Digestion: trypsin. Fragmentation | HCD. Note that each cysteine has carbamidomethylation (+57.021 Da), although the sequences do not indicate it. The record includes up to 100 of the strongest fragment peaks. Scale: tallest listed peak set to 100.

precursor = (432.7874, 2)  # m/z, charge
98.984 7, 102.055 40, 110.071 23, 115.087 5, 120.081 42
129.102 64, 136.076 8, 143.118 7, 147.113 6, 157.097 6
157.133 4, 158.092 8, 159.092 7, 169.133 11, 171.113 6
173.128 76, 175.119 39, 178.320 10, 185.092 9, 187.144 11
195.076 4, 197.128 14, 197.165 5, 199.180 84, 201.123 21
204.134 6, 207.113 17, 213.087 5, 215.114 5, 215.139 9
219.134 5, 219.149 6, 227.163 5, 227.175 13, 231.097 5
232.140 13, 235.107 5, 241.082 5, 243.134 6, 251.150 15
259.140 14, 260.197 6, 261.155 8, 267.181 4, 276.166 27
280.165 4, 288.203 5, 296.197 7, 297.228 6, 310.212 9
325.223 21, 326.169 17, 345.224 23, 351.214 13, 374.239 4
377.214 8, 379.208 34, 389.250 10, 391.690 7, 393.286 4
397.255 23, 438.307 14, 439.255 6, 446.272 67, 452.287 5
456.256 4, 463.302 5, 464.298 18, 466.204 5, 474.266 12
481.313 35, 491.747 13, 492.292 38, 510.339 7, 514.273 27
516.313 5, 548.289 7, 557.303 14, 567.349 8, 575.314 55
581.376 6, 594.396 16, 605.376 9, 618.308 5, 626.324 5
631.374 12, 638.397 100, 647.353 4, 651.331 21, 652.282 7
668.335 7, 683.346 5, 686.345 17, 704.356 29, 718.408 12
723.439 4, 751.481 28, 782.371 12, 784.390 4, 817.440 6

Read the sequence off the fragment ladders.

The uncharged mass of the precursor at m/z 432.7874 (2+) is 863.560 Da.

y series, C-terminal residue first, counted from water plus a proton (19.018):
y1 147.113: +128.095 = K
y2 260.197: +113.084 = L/I
y3 397.255: +137.058 = H
y4 510.339: +113.084 = L/I
y5 581.376: +71.037 = A
y6 638.397: +57.021 = G
y7 751.481: +113.084 = L/I
The gap from the last y ion to the whole peptide (MH+) is 113.09, which corresponds to L/I

The b-ion series, read from the N-terminus, with a start of 1.007 (one proton):
b2 227.175: +226.168 = a mass that would fit L/I + L/I
b 605.376: +378.201 = an unassigned stretch
Difference between MH+ less water and the last b ion: 241.18 = a gap that fits K + L/I (order open)

The peptide in the match is LLGAIHLK, at 863.559 Da by calculation. Caveat: nothing in these steps tells L from I.

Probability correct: 0.99
Fragment annotation:
| m/z | ion |
|---|---|
| 147.113 | y1 |
| 260.197 | y2 |
| 397.255 | y3 |
| 510.339 | y4 |
| 581.376 | y5 |
| 638.397 | y6 |
| 751.481 | y7 |
| 227.175 | b2 |
| 605.376 | b6 |
| 129.102 | y1-H2O |
| 199.180 | a2 |
| 110.071 | H immonium |
Likely interfering peptide: GVKPVLEEGLTR, 3+, precursor 433.25. Ions: b2 157.097, y1 175.119, y2 276.166, y3 389.250, y4 446.272, b5 481.313, y5 575.314, b6 594.396, y6 704.356, b7 723.439, y7 817.440